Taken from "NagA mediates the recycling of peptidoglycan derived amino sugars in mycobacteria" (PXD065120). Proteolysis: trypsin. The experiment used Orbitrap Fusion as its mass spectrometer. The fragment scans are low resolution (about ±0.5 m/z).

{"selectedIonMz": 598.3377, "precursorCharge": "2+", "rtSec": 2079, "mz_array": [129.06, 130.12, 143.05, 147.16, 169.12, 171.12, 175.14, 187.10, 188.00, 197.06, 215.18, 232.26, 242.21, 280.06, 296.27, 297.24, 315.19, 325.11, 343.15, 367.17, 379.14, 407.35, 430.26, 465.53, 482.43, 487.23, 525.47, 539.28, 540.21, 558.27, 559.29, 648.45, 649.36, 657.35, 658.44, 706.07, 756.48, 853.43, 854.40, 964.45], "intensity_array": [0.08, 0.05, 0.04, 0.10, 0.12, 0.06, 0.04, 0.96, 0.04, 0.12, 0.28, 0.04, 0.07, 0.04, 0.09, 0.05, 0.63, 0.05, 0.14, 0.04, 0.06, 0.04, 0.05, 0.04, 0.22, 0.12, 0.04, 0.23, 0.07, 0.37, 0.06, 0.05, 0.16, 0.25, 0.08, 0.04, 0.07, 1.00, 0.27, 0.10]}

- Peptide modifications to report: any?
  No reportable modification.

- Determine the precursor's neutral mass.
  Multiplying (m/z − 1.00728) by 2 gives a neutral mass of 1194.661 Da.

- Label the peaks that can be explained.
  147.16 y1 +K
430.26 y4 +DPA
487.23 y5 +G
558.27 y6 +A
657.35 y7 +V
756.48 y8 +V
853.43 y9 +P
215.18 b2 +TL
343.15 b3 +Q
539.28 b5 +PV
129.06 y1-H2O
964.45 y10-NH3
482.43 y10-H2O++
197.06 b2-H2O
325.11 b3-H2O
187.10 a2
315.19 y3 or a3
559.29 y6 isotope
658.44 y7 isotope
854.40 y9 isotope

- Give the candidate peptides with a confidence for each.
  1. TLQPVVAGDPAK	99%

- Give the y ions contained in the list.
  y1, y4, y5, y6, y7, y8 and y9.

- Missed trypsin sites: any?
  No site was missed.

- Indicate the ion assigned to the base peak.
  The peak at m/z 853.43 comes from y9, that is, the last 9 residues (PVVAGDPAK), charge 1+.